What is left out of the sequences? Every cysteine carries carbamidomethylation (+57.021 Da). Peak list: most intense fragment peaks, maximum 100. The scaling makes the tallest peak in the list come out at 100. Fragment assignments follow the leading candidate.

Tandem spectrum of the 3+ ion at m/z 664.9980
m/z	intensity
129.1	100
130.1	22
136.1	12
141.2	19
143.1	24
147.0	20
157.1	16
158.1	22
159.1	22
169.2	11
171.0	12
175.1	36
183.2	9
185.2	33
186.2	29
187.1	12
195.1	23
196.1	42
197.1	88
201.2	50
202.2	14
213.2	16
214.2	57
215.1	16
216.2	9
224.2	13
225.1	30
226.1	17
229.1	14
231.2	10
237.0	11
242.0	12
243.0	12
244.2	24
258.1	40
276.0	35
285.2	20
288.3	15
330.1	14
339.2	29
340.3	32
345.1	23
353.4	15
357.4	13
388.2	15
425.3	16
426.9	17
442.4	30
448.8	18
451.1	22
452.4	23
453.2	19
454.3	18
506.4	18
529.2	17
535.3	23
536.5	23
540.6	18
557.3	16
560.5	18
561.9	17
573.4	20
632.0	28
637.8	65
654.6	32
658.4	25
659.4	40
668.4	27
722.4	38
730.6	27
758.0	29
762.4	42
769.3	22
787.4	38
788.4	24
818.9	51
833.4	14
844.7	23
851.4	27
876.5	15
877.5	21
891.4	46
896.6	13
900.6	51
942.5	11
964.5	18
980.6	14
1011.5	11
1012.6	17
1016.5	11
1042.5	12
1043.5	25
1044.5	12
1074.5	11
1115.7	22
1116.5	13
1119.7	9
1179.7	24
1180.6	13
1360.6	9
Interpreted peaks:
m/z 147.0: y1 +K
m/z 276.0: y2 +E
m/z 722.4: y6
m/z 851.4: y7 +E
m/z 964.5: y8 +I
m/z 1179.7: y10 +SQ
m/z 654.6: y11(2+) +K
m/z 762.4: y13(2+) +TD
m/z 818.9: y14(2+) +I
m/z 876.5: y15(2+) +D
m/z 242.0: b2 +QL
m/z 357.4: b3 +D
m/z 129.1: y1-H2O
m/z 833.4: y7-H2O
m/z 225.1: b2-NH3
m/z 339.2: b3-H2O
m/z 668.4: b6-H2O
m/z 214.2: a2
m/z 442.4: b8-H2O(2+) or a4
m/z 659.4: precursor-H2O(3+)
m/z 1180.6: y10 iso1
Top candidate: QLDITDKSQIEEM(+15.99)GIEK
Estimated probability: 99%
Modified residues: oxidation on M13; Molecular formula: C83H141N21O33S; Bond coverage: 10 of 16; Protein match: Isoleucine--tRNA ligase (ileS, A0QX46); Residues: 100-116; Taxon: Mycolicibacterium smegmatis; Measured neutral mass: 1991.972 Da

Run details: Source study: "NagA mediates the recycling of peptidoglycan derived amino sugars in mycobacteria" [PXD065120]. The specimen is from Mycolicibacterium smegmatis. Conditions of this sample: material: whole cells; medium: Middlebrook 7H9; time: mid-exponential phase (OD600 0.8); genotype: wild type. The sample was digested using trypsin. Spectrometer: Orbitrap Fusion. Fragments were measured at unit resolution, so match them within 0.5 m/z.